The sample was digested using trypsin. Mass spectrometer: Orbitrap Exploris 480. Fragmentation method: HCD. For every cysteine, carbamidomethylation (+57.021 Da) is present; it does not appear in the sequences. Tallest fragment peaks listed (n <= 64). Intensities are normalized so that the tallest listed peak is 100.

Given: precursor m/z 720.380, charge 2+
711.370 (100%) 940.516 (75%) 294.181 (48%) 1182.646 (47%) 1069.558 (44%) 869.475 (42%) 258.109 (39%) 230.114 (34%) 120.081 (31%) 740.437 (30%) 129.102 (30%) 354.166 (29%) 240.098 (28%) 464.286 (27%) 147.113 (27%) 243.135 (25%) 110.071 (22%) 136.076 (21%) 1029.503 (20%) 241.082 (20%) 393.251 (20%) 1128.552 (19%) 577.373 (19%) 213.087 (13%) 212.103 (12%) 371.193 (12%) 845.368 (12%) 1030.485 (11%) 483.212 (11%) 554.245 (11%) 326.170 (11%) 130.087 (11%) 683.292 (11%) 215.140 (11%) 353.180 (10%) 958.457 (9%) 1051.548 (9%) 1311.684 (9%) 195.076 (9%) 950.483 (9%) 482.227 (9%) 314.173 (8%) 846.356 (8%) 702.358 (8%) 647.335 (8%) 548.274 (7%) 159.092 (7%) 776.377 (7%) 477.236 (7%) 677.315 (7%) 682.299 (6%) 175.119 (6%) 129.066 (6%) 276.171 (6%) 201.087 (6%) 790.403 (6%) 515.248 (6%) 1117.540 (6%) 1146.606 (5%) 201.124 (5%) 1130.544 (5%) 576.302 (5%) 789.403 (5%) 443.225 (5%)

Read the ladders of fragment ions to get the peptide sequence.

The precursor at m/z 720.380 with charge 2+ has a neutral mass of 1438.745 Da.

y ladder, starting at 19.018 for water plus a proton, read from the C-terminus:
y1 147.113: +128.095 = K
y2 294.181: +147.068 = F
y3 393.251: +99.070 = V
y4 464.286: +71.035 = A
y5 577.373: +113.087 = L/I
y6 740.437: +163.064 = Y
y7 869.475: +129.038 = E
y8 940.516: +71.041 = A
y9 1069.558: +129.042 = E
y10 1182.646: +113.088 = L/I
y11 1311.684: +129.038 = E
From: last y ion; to: whole peptide (MH+); difference: 128.07 = Q

The b-ion series, read from the N-terminus, with a start of 1.007 (one proton):
b2 258.109: +257.102 = a gap consistent with A + W, or C(+57.02) + P, or E + Q
b3 371.193: +113.084 = L/I

Record: peptide QELEAEYLAVFK, matched; mass 1438.734 Da, calculated. The ladders do not distinguish L from I.

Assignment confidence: high
Fragment matches:
y1 147.113
y2 294.181
y3 393.251
y4 464.286
y5 577.373
y6 740.437
y7 869.475
y8 940.516
y9 1069.558
y10 1182.646
y11 1311.684
b2 258.109
b3 371.193
y1-H2O 129.102
y1-NH3 130.087
y2-H2O 276.171
y9-H2O 1051.548
y11-H2O²⁺ 647.335
b2-H2O 240.098
b2-NH3 241.082
b3-H2O 353.180
b3-NH3 354.166
b4-H2O 482.227
b4-NH3 483.212
b5-NH3 554.245
b6-H2O 682.299
b6-NH3 683.292
b7-H2O 845.368
b7-NH3 846.356
b8-H2O 958.457
b9-NH3 1030.485
b10-H2O 1128.552
a2 230.114
p-H2O²⁺ 711.370
internal EA 201.087
internal EL-CO 215.140
internal EL 243.135
internal LEA 314.173
internal AEYL 477.236
immonium F 120.081
immonium Y 136.076